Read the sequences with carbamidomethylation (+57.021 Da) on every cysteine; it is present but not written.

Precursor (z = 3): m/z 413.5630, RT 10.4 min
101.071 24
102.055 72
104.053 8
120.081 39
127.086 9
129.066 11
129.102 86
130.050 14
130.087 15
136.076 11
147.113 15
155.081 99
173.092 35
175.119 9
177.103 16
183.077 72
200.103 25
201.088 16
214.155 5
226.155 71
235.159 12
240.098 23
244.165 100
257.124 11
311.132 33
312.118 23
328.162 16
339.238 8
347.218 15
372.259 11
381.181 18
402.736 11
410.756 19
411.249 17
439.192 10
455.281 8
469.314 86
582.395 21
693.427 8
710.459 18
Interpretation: EAEAQQLPKPK
Confidence in the match: confident
Could also be: none
Calculated monoisotopic mass: 1237.6667 Da; Explained intensity: 70%; Backbone bonds with an ion: 8 of 10; Precursor neutral mass: 1237.667 Da; Stretches of unproven order: E1-A2, A4-Q5
Ions assigned:
- 147.113: y1
- 244.165: y2
- 372.259: y3
- 469.314: y4
- 235.159: y4 2+
- 582.395: y5
- 710.459: y6
- 455.281: y8 2+
- 201.088: b2
- 129.102: y1-H2O
- 130.087: y1-NH3
- 226.155: y2-H2O
- 693.427: y6-NH3
- 347.218: y6-NH3 2+
- 411.249: y7-NH3 2+
- 183.077: b2-H2O
- 312.118: b3-H2O
- 102.055: a1
- 173.092: a2
- 200.103: int(AQ)
- 257.124: int(QQ)
- 328.162: int(AQQ)
- 339.238: int(LPK)
- 101.071: imm(Q)

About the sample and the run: In terms of species, the sample is from Homo sapiens. Conditions of this sample: material: ejaculated spermatozoa. Proteolytic enzyme: trypsin. For these spectra the fragmentation method was HCD.